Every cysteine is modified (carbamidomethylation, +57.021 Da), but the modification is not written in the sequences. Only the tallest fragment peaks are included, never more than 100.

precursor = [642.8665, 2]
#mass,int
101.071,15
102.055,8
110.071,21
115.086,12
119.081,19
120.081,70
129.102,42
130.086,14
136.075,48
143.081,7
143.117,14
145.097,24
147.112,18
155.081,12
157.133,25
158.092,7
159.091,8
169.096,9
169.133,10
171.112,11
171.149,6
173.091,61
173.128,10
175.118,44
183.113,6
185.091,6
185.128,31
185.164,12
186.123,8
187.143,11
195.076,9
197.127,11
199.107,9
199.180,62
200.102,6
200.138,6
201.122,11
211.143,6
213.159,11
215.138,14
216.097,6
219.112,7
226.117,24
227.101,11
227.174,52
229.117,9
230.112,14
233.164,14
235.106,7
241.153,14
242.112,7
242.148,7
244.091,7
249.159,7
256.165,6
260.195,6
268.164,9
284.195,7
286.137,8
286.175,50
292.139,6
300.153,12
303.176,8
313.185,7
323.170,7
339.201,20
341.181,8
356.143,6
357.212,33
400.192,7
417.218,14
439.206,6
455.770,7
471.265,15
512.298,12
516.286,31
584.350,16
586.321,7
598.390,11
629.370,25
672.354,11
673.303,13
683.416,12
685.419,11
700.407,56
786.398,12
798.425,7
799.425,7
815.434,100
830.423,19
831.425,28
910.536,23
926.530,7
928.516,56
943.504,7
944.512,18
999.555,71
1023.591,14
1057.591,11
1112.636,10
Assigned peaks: 175.118 y1, 303.176 y2, 417.218 y3, 516.286 y4, 629.370 y5, 700.407 y6, 815.434 y7, 928.516 y8, 999.555 y9, 1112.636 y10, 173.091 b2, 286.175 b3, 357.212 b4, 158.092 y1-NH3, 400.192 y3-NH3, 155.081 b2-H2O, 268.164 b3-H2O, 339.201 b4-H2O, 145.097 a2, 256.165 internal-AIA, 284.195 internal-AIV, 300.153 internal-AID, 101.071 immonium Q
Candidates: {"TAIAIDAIVNQR": "99%"}
PTMs: none | Calculated mass: 1283.7197 Da | Mass error: -1.0 ppm | Bonds covered: 10 of 11 | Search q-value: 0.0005

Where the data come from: Conditions of this sample: organism: Homo sapiens; material: ancient dental calculus; protein fraction: insoluble (GuHCl). Proteolysis was carried out with trypsin.